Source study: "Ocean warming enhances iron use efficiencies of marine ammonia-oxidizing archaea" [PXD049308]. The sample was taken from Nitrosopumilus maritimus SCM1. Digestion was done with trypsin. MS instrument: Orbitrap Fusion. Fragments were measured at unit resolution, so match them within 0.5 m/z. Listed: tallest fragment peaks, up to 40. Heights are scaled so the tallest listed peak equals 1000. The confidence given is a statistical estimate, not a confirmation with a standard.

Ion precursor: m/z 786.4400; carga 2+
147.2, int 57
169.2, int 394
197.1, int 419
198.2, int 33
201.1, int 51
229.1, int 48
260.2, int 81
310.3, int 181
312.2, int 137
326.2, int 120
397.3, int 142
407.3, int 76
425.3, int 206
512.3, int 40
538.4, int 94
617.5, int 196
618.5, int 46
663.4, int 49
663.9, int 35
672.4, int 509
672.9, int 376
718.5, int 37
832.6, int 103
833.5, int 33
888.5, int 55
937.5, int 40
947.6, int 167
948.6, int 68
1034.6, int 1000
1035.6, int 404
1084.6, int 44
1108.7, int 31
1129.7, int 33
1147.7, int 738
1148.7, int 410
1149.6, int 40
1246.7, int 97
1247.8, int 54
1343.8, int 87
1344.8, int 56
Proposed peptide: LDPVISDNTPLFIK (0.99)
Theoretical neutral mass: 1570.8607 Da
Mass error: +3.0 ppm
Backbone bonds with an ion: 10 of 13
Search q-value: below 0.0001
Source protein: Copper resistance D domain protein (Nmar_1652, A9A1N3)
Position in protein: 665-678
Peak labels:
y1: 147.2
a2: 201.1
b2: 229.1
y2: 260.2
b3: 326.2
a4: 397.3
b4: 425.3
b5: 538.4
y5: 617.5
y5 isotope: 618.5
y12-H2O++: 663.4
y12++: 672.4
y6: 718.5
y7: 832.6
y7 isotope: 833.5
b9-H2O: 937.5
y8: 947.6
y8 isotope: 948.6
y9: 1034.6
y9 isotope: 1035.6
y10-H2O: 1129.7
y10: 1147.7
y10 isotope: 1148.7
y11: 1246.7
y11 isotope: 1247.8
y12: 1343.8
y12 isotope: 1344.8